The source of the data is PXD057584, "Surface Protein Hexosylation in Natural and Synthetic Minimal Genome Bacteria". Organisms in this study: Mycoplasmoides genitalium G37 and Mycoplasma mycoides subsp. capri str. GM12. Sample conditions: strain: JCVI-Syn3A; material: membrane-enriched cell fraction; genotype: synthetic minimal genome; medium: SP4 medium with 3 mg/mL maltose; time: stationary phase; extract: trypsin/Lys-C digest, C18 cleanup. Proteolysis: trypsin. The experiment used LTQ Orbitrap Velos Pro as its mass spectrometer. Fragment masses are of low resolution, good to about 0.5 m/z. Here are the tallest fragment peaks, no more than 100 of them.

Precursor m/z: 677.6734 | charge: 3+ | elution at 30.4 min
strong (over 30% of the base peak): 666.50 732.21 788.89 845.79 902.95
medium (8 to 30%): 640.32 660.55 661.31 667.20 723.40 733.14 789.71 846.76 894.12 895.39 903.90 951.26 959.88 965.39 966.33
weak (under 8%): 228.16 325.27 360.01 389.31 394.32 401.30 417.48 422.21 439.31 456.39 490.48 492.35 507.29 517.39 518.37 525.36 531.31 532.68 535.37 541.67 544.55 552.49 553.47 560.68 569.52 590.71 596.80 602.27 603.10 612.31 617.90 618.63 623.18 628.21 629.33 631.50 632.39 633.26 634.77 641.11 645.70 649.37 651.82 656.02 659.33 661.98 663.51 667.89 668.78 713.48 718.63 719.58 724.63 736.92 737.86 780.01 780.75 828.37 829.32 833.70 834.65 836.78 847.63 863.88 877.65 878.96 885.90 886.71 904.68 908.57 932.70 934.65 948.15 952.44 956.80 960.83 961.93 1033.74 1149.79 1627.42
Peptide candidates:
#1 LNNNLNNNSTVDSEINKK: near certain, 99%
Elemental formula: C82H139N27O33
Calculated mass: 2030.0029 Da
Explained intensity: 25%
Neutral mass: 2029.998 Da
Labelled peaks: 389.31 -> y(3); 631.50 -> y(5); 932.70 -> y(8); 517.39 -> y(9)++; 617.90 -> y(11)++; 732.21 -> y(13)++; 788.89 -> y(14)++; 845.79 -> y(15)++; 959.88 -> y(17)++; 640.32 -> y(17)+++; 228.16 -> b(2); 878.96 -> b(16)++